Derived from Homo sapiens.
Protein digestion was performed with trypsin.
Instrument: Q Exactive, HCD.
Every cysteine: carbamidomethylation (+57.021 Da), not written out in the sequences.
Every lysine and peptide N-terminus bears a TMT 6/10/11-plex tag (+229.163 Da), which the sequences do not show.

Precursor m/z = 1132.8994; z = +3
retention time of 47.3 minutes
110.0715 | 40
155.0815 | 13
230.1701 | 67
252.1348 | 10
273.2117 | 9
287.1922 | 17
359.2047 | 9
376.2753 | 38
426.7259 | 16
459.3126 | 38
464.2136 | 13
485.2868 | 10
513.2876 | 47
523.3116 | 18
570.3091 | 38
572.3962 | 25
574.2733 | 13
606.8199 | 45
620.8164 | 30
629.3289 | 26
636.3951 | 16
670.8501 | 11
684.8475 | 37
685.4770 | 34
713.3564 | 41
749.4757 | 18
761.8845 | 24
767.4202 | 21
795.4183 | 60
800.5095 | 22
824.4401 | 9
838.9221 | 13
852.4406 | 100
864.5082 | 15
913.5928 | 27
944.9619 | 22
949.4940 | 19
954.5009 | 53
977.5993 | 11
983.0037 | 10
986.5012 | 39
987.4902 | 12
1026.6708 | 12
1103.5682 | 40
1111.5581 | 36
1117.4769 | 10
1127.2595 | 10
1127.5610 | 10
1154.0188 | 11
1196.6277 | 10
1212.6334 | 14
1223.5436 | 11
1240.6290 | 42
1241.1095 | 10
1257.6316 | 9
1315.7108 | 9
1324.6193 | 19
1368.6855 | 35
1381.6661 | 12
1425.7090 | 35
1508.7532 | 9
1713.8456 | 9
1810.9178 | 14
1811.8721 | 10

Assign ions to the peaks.
110.07 = immonium H; 155.08 = internal-GP; 230.17 = whole tag; 252.13 = internal-GPP; 287.19 = b1; 376.28 = y1; 459.31 = y2-CH4SO; 464.21 = internal-PPGPD; 513.29 = b3; 523.31 = y2; 570.31 = b4; 572.40 = y3-CH4SO; 574.27 = internal-PPGHQG; 620.82 = b11 2+; 636.40 = y3; 684.85 = b12 2+; 685.48 = y4-CH4SO; 713.36 = b13 2+; 749.48 = y4; 761.88 = b14 2+; 767.42 = a6; 795.42 = b6; 800.51 = y5-CH4SO; 838.92 = b16 2+; 852.44 = b7; 864.51 = y5; 913.59 = y6-CH4SO; 944.96 = b18 2+; 949.49 = b8; 954.50 = y15-CH4SO 2+; 977.60 = y6; 986.50 = y15 2+; 1026.67 = y7-CH4SO; 1103.57 = b10; 1154.02 = b21 2+; 1212.63 = a11; 1240.63 = b11; 1324.62 = b24 2+; 1368.69 = b12; 1425.71 = b13

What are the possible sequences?
GPEGPQGPPGHQGPPGPDECEILDIIM(ox)K - 99%

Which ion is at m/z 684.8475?
The peak at m/z 684.8475 is assigned to b12 2+, which represents the first 12 residues (GPEGPQGPPGHQ), charge 2+.

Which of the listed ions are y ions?
y1, y2, y3, y4, y5, y6 and y15.